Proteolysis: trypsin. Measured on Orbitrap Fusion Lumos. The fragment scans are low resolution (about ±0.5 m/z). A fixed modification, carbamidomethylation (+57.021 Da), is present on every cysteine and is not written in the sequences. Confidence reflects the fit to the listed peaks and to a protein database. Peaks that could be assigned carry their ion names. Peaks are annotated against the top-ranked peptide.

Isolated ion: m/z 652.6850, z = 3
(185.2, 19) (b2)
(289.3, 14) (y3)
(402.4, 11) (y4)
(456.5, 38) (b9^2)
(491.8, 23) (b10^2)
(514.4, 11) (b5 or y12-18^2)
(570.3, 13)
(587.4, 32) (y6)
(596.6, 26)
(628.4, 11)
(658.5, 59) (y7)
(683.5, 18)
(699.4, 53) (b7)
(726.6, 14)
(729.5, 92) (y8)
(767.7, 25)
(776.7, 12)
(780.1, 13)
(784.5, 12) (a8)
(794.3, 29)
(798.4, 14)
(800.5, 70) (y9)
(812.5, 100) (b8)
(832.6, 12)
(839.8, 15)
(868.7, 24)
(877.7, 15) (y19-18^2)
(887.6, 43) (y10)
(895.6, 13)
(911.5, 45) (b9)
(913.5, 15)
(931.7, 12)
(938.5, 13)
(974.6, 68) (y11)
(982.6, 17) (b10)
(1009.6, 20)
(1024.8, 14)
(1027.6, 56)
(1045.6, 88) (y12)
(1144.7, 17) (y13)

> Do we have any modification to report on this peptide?
No, nothing to report.

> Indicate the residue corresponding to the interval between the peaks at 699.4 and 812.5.
Between the peaks lies a gap of 113.1, matching leucine or isoleucine (L/I), for which the residue mass is 113.1.

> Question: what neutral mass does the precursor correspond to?
1955.033 Da, from (m/z − 1.00728) × 3.

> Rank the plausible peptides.
* LAAEEGQLVASSAAANAIAAK - 99%

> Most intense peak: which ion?
The peak at m/z 812.5 comes from b8, that is, the first 8 residues (LAAEEGQL), charge 1+.